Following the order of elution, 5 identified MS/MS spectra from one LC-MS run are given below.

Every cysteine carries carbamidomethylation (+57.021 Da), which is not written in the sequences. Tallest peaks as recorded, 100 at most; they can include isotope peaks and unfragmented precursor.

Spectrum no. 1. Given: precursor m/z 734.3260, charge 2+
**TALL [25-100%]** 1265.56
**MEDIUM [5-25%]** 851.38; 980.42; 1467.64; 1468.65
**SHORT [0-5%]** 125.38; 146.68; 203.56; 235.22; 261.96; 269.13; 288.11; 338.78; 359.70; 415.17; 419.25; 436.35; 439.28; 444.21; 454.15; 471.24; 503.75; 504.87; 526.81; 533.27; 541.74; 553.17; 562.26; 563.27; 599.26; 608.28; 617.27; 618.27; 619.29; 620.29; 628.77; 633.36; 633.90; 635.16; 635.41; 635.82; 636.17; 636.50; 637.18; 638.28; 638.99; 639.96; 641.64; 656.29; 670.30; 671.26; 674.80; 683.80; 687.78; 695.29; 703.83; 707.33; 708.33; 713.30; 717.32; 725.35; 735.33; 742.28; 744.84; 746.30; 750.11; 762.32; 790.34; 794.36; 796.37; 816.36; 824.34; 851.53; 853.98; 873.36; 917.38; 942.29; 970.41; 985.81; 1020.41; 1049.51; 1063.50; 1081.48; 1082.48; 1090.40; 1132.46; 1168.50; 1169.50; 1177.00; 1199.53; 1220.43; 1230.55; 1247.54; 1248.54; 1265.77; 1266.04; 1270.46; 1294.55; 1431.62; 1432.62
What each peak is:
533.27  y_5+
707.33  y_7+
794.36  y_8+
851.38  y_9+
980.42  y_10+
1081.48  y_11+
1168.50  y_12+
1265.56  y_13+
683.80  y_14++
617.27  b_6+
1247.54  y_13-H2O+
1248.54  y_13-NH3+
674.80  y_14-H2O++
599.26  b_6-H2O+
656.29  b_7-H2O+
917.38  b_10-H2O+
1467.64  p+
618.27  b_6+ M+1
708.33  y_7+ M+1
1082.48  y_11+ M+1
1169.50  y_12+ M+1
1468.65  p+ M+1
Proposed peptide: TTPSTEGSSSASEAR (confidence 0.99)
Calculated monoisotopic mass: 1466.6485 Da
Share of listed intensity explained: 82%
Protein match: STI1 domain-containing protein (PDIGIT_LOCUS1198, A0A9W4XDS8)
Protein positions: 133-147
Species: Periconia digitata

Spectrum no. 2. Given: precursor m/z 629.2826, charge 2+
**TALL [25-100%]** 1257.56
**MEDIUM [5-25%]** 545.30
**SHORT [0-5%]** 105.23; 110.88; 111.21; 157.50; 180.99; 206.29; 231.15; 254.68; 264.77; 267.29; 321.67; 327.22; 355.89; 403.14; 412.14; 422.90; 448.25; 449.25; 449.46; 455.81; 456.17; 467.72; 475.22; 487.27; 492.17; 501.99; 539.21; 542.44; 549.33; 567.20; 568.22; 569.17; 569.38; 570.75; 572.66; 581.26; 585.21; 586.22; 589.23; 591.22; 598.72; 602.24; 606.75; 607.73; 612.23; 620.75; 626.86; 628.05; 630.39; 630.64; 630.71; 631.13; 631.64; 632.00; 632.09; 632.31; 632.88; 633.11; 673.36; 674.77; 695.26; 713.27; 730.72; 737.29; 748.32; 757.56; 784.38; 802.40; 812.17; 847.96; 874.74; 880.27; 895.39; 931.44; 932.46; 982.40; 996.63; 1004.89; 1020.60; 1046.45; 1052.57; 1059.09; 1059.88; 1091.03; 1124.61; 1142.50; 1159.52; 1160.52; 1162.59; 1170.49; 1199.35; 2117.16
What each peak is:
448.25  y_4+
545.30  y_5+
673.36  y_6+
802.40  y_7+
931.44  y_8+
1160.52  y_11+
456.17  b_5+
585.21  b_6+
713.27  b_7+
982.40  b_10+
784.38  y_7-H2O+
1142.50  y_11-H2O+
567.20  b_6-H2O+
695.26  b_7-H2O+
1257.56  p+
449.25  y_4+ M+1
Proposed peptide: PGGDEEQPTATR (confidence 0.90)
Calculated monoisotopic mass: 1256.5633 Da
Share of listed intensity explained: 82%
Protein match: Uncharacterized protein (PDIGIT_LOCUS2632, A0A9W4U757)
Protein positions: 187-198
Species: Periconia digitata

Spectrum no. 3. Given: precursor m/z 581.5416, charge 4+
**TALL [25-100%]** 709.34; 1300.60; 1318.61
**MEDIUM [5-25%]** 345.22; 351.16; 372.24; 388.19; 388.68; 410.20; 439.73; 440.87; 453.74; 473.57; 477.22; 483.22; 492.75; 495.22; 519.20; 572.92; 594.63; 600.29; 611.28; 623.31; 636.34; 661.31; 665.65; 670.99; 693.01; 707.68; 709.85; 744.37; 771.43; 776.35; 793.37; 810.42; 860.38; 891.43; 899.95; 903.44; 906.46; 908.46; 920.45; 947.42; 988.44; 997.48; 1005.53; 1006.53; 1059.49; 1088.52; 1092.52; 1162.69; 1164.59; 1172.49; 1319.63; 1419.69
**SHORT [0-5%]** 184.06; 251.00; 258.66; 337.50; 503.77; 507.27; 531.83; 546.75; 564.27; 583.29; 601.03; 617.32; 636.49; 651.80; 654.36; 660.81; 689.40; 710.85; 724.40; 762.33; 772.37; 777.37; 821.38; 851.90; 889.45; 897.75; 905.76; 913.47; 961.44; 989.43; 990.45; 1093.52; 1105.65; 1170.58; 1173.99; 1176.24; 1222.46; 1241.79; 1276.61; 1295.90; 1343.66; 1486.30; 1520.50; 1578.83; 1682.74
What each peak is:
1092.52  y_9+
611.28  y_10++
1318.61  y_11+
709.34  y_12++
899.95  y_16++
600.29  y_16+++
670.99  y_18+++
793.37  b_8+
906.46  b_9+
453.74  b_9++
1005.53  b_10+
1300.60  y_11-H2O+
891.43  y_16-NH3++
997.48  y_18-NH3++
776.35  b_8-NH3+
388.19  b_8-H2O++
388.68  b_8-NH3++
889.45  b_9-NH3+
810.42  b_15-H2O++
709.85  y_12++ M+1
1006.53  b_10+ M+1
1093.52  y_9+ M+1
1319.63  y_11+ M+1
Proposed peptide: PSKPDPNGLVPESYRPEEPSK (confidence 0.90)
Calculated monoisotopic mass: 2322.1492 Da
Share of listed intensity explained: 46%
Protein match: Mitochondrial intermembrane space import and assembly protein 40 (PDIGIT_LOCUS7166, A0A9W4UG68)
Protein positions: 260-280
Species: Periconia digitata

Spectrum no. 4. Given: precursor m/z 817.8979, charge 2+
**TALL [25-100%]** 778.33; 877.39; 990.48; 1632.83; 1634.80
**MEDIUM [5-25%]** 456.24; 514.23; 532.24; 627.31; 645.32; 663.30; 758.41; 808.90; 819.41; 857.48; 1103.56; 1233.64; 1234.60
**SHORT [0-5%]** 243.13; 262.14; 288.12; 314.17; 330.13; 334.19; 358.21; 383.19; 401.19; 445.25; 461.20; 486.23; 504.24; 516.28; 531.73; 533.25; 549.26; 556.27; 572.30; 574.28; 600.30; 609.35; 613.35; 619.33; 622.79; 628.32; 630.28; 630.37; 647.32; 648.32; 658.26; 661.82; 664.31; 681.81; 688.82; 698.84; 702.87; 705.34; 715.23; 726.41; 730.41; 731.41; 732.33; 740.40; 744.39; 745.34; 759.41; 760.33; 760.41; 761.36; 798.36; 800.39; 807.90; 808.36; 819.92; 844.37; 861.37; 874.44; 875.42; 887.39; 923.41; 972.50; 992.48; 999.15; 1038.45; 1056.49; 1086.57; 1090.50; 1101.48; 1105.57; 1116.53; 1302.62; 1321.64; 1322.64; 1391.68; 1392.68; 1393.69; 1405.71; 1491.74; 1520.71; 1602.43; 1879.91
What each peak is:
549.26  y_5+
663.30  y_6+
778.33  y_7+
877.39  y_8+
990.48  y_9+
1103.56  y_10+
1234.60  y_11+
1321.64  y_12+
1392.68  y_13+
761.36  y_14++
243.13  b_2+
314.17  b_3+
401.19  b_4+
532.24  b_5+
645.32  b_6+
758.41  b_7+
857.48  b_8+
972.50  b_9+
1302.62  b_12+
760.33  y_7-H2O+
383.19  b_4-H2O+
514.23  b_5-H2O+
627.31  b_6-H2O+
740.40  b_7-H2O+
504.24  a_5+
730.41  a_7+
808.90  p-H2O++
1634.80  p+
288.12  internal EAS
445.25  internal SMII
628.32  b_6-H2O+ M+1
664.31  y_6+ M+1
731.41  a_7+ M+1
759.41  b_7+ M+1
1393.69  y_13+ M+1
Proposed peptide: LEASMIIVDNSEASR (confidence 0.99)
Calculated monoisotopic mass: 1633.7981 Da
Share of listed intensity explained: 70%
Protein match: VWFA domain-containing protein (PDIGIT_LOCUS4615, A0A9W4UAW7)
Protein positions: 3-17
Species: Periconia digitata

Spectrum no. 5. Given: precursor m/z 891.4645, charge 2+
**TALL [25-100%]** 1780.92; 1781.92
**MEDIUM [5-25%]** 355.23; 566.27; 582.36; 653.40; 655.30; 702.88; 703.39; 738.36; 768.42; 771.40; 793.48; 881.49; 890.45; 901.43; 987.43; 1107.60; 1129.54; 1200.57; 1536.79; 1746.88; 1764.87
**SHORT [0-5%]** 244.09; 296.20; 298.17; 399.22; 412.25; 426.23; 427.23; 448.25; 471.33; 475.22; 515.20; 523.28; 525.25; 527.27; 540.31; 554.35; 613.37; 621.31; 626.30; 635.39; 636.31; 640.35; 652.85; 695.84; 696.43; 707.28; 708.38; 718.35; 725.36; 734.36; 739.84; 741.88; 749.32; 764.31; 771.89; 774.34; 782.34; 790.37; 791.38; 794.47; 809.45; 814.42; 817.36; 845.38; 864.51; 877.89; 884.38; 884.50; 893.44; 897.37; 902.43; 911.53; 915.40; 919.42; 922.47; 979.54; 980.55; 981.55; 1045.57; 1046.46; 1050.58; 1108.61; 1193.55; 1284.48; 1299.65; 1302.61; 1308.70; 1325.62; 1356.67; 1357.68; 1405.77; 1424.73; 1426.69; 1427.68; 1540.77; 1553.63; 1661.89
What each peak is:
566.27  y_6+
738.36  y_8+
901.43  y_9+
1129.54  y_11+
1200.57  y_12+
1299.65  y_13+
1356.67  y_14+
1427.68  y_15+
1540.77  y_16+
355.23  b_3+
582.36  b_6+
653.40  b_7+
768.42  b_8+
881.49  b_9+
884.38  y_9-NH3+
635.39  b_7-H2O+
1781.92  p+
902.43  y_9+ M+1
1357.68  y_14+ M+1
Proposed peptide: LQLAGVADIYTASSGSTK (confidence 0.99)
Calculated monoisotopic mass: 1780.9207 Da
Share of listed intensity explained: 38%
Protein match: Small ribosomal subunit protein uS5 (PDIGIT_LOCUS9171, A0A9W4XSM5)
Protein positions: 192-209
Species: Periconia digitata

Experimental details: This sample is of Periconia digitata origin. Proteomic data were generated to support genome annotation of the fungus Periconia digitata, grown in several liquid media. Mycelium proteins were extracted sequentially with different buffers and analysed by LC-MS/MS. Sample conditions: strain: Y3 (CNCM I-4278); material: mycelium. Enzyme: trypsin. MS used: timsTOF Pro.